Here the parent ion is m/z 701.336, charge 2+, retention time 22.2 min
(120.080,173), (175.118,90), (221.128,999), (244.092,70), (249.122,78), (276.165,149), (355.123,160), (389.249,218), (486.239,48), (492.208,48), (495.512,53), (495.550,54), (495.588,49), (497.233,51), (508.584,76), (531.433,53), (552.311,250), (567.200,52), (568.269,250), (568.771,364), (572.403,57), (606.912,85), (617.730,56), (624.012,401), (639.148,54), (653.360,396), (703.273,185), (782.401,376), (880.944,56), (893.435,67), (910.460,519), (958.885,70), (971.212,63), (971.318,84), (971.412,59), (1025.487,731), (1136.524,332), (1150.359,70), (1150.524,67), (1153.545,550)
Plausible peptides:
- TFQDQETYLTR (99%)
PTMs: none | Elemental formula: C61H92N16O22 | Monoisotopic mass: 1400.6572 Da | Share of listed intensity explained: 70% | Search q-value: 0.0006 | Organism: Spironucleus salmonicida | Neutral mass: 1400.657 Da
Peak annotations: 175.118 is y1; 276.165 is y2; 389.249 is y3; 552.311 is y4; 653.360 is y5; 782.401 is y6; 910.460 is y7; 1025.487 is y8; 1153.545 is y9; 249.122 is b2; 492.208 is b4; 893.435 is y7-NH3; 1136.524 is y9-NH3; 568.269 is y9-H2O^2; 221.128 is a2; 244.092 is int QD; 120.080 is imm F

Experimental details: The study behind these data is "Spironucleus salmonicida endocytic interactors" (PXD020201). The origin of the sample is Spironucleus salmonicida. Conditions of this sample: extract: native anti-HA co-immunoprecipitation eluate. The peptides come from proteins digested with trypsin. The mass spectrometer used for acquisition was Orbitrap Fusion Lumos.